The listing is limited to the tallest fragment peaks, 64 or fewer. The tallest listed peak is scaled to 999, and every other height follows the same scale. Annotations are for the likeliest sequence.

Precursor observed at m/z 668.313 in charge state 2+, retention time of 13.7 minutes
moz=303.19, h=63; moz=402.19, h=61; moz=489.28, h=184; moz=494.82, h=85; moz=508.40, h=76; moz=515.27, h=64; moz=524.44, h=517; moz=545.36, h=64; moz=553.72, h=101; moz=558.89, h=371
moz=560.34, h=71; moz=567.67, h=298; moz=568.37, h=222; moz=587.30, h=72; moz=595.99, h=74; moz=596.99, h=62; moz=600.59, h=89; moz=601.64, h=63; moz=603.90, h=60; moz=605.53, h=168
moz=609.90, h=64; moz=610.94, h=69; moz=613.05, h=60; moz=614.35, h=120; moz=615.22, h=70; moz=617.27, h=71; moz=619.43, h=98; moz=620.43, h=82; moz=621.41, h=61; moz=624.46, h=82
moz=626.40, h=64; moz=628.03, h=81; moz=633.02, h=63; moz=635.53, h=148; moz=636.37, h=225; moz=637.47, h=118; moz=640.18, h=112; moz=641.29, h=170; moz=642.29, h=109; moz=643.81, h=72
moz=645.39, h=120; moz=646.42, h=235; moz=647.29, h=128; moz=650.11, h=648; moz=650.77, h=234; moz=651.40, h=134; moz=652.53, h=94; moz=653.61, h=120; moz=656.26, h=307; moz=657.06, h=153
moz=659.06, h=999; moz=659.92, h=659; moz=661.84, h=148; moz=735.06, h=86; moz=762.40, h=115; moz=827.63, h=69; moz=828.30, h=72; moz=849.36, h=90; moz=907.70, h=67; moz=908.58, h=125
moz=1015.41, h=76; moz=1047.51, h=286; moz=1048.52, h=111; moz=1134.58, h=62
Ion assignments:
- 303.19: y2
- 402.19: y3
- 489.28: y4
- 524.44: y10 2+
- 558.89: y11-H2O 2+
- 560.34: y5
- 659.06: precursor-H2O 2+
- 762.40: y7
- 849.36: y8
- 1015.41: b11-H2O
- 1047.51: y10
- 1048.52: y10 isotope
- 1134.58: y11
Shortlist: {"SNSPTSDSASVQR": "confident"}
PTMs: none
Chemical formula: C51H86N18O24
Calculated monoisotopic mass: 1334.6062 Da
Matched intensity: 31%
Bonds covered: 8 of 12
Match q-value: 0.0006
Peptide ends: one end was not made by the enzyme
Stretches of unproven order: S1-N2, P4-T5, D7-S8, Q12-R13

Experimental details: Experimental condition: run type: standard; material: synthetic tryptic peptide pool. Acquisition details: instrument Orbitrap Fusion ETD, fragmentation CID. Fragments were measured at unit resolution, so match them within 0.5 m/z. Material: synthetic peptides.